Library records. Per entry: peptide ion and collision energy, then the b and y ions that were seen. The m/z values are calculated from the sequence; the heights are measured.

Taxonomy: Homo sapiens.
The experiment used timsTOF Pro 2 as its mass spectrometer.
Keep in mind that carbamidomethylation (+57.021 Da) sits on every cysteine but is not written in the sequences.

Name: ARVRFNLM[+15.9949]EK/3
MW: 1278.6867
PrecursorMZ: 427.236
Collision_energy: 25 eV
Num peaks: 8
276.155 45 y2
372.717 83 b6++
429.259 71 b7++
502.777 55 b8++
536.275 60 y4
567.298 100 b9++
630.383 62 b5
797.386 34 y6

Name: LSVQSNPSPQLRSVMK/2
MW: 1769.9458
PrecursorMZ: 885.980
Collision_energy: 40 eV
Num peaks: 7
620.355 36 y5
629.325 71 b6
726.378 81 b7
958.550 70 y8
1142.635 100 y10
1256.678 27 y11
1307.707 63 b12

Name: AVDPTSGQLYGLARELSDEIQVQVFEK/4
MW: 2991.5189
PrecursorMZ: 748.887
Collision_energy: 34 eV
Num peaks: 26
276.155 40 y2
286.140 89 b3
423.224 35 y3
439.243 81 y7++
495.785 100 y8++
522.292 46 y4
560.306 36 y9++
628.294 68 b7
650.351 24 y5
749.419 53 y6
756.352 52 b8
836.439 34 b16++
860.449 49 y14++
869.436 45 b9
877.478 45 y7
937.468 23 b18++
981.021 54 y17++
1001.989 65 b19++
1032.500 39 b10
1058.531 55 b20++
1062.552 59 y18++
1089.521 35 b11
1183.124 45 y20++
1202.605 23 b12
1321.663 39 y11
1429.743 39 b14

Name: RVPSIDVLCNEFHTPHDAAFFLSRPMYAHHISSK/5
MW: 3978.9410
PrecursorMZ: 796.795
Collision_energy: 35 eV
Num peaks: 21
321.177 42 y3
334.690 59 b6++
384.224 45 b7++
434.261 37 y4
440.262 46 b4
440.766 44 b8++
520.781 100 b9++
642.324 45 b11++
668.373 76 b6
707.356 58 y12++
763.898 55 y13++
767.441 41 b7
834.912 55 b14++
880.525 5 b8
883.438 36 b15++
946.485 40 y16++
951.968 40 b16++
982.004 55 y17++
1040.556 18 b9
1156.573 39 y20++
1567.769 14 b13

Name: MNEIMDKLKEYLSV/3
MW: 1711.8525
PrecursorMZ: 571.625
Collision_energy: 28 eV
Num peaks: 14
318.202 52 y3
488.217 48 b4
613.328 58 y10++
619.258 50 b5
698.336 86 b11++
734.392 57 y12++
738.403 35 y6
754.878 81 b12++
791.413 100 y13++
798.394 60 b13++
851.487 53 y7
975.464 31 b8
1094.609 62 y9
1225.650 31 y10

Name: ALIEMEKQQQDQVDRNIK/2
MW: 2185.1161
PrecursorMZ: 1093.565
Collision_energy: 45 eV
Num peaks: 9
427.255 100 b4
530.341 50 y4
558.296 94 b5
687.338 85 b6
872.495 68 y7
1199.609 84 b10
1371.698 44 y11
1499.792 27 y12
1656.790 58 b14

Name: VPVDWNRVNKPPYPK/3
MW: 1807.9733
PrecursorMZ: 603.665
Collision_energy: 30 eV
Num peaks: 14
244.166 62 y2
411.224 50 b4
601.334 59 y5
604.830 77 b10++
606.846 83 y10++
653.357 52 b11++
699.886 45 y11++
701.883 40 b12++
729.429 28 y6
757.399 50 y12++
783.415 71 b13++
806.933 88 y13++
855.460 100 y14++
1513.791 5 y12

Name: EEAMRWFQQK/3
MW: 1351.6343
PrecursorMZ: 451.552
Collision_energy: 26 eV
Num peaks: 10
275.171 78 y2
403.230 59 y3
446.743 100 y6++
512.263 95 y7++
547.782 69 y8++
550.298 6 y4
612.303 82 y9++
736.378 36 y5
803.350 59 b6
892.479 32 y6

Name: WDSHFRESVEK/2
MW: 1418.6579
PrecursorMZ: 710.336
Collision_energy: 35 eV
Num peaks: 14
276.155 77 y2
389.146 59 b3
591.298 65 y5
673.273 58 b5
747.400 23 y6
829.374 59 b6
894.468 100 y7
958.417 33 b7
1031.527 66 y8
1045.449 32 b8
1118.559 18 y9
1144.517 47 b9
1233.586 64 y10
1273.560 51 b10

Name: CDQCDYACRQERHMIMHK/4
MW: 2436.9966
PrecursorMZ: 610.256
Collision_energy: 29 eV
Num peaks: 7
276.065 77 b2
284.172 96 y2
404.123 100 b3
679.181 25 b5
821.811 94 b12++
880.419 94 y13++
1077.923 88 b16++

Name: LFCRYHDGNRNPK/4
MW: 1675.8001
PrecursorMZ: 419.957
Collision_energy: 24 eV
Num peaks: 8
343.191 100 y6++
358.208 53 y3
628.353 54 y5
628.816 84 y10++
660.307 64 b10++
685.374 57 y6
708.831 74 y11++
800.401 65 y7